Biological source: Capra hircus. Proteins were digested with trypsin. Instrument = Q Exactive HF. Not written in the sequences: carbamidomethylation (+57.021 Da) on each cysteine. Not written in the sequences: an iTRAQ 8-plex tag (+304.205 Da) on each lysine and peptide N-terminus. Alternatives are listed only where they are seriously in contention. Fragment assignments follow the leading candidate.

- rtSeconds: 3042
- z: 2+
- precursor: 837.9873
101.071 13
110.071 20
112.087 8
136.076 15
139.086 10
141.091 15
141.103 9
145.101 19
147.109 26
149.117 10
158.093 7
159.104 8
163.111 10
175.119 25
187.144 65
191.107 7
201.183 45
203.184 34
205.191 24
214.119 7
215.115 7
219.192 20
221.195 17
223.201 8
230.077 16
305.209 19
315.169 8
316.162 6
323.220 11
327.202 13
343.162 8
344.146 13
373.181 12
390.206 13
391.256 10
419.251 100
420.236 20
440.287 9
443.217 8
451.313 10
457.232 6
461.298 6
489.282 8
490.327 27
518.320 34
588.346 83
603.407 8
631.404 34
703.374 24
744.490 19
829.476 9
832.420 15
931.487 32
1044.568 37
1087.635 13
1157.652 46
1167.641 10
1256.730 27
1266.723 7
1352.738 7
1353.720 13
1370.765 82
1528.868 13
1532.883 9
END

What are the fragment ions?
Imm-R-NH3 at 112.087 | y1-NH3 at 158.093 | y1 at 175.119 | y2-NH3 at 215.115 | internal VGTG at 315.169 | y3-NH3 at 316.162 | internal VED at 344.146 | y4-NH3 at 373.181 | y4 at 390.206 | a1 at 391.256 | b1 at 419.251 | internal VEDV at 443.217 | y9-H2O^2+ at 457.232 | y5 at 489.282 | a2 at 490.327 | b2 at 518.320 | y6 at 588.346 | a3 at 603.407 | b3 at 631.404 | y7 at 703.374 | b4 at 744.490 | p-NH3^2+ at 829.476 | y8 at 832.420 | y9 at 931.487 | y10 at 1044.568 | b7 at 1087.635 | y11 at 1157.652 | y12 at 1256.730

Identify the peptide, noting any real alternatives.
NVLIVEDVVGTGR
Estimated confidence: almost certain, 99%